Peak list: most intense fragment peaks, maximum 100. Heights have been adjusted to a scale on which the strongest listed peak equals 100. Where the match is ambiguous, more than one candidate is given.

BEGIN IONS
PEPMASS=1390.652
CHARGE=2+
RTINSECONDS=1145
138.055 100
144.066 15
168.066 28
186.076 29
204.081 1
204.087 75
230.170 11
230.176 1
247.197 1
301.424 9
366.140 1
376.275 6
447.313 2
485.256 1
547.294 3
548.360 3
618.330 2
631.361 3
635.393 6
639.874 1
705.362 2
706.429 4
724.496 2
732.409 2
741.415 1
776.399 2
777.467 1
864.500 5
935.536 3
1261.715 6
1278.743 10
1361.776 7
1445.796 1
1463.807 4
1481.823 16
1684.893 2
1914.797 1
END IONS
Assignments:
ion	m/z
y1	376.28
y2	447.31
y3	548.36
y4	635.39
y5	706.43
y6	777.47
y7	864.50
y8	935.54
b3-NH3	485.26
ox HexNAc fragment	138.06
ox HexNAc fragment	144.07
ox HexNAc-2H2O	168.07
ox HexNAc-H2O	186.08
ox HexNAc	204.09
ox HexHexNAc	366.14
Y0++	639.87
Y1++	741.42
Y0	1278.74
Y1	1481.82
Y2	1684.89
whole tag	230.17
Sequence: (tmt)-N(HexNAc5Hex3)ASAASTAK(tmt)
Assignment confidence: highly likely
Molecular formula: C106[13C]8H192N18[15N]2O58
Monoisotopic mass: 2779.2898 Da
Matched intensity: 87%
From protein: Laminin subunit beta-2 (Lamb2, Q61292)
Species: Mus musculus
Stretches of unproven order: none

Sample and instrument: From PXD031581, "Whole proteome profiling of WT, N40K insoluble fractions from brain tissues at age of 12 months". Source species: Mus musculus. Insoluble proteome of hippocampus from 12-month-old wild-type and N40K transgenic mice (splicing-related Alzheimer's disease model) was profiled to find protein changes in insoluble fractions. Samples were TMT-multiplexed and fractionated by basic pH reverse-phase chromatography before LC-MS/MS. For digestion, trypsin was used. Instrument: Q Exactive HF (fragmentation by HCD).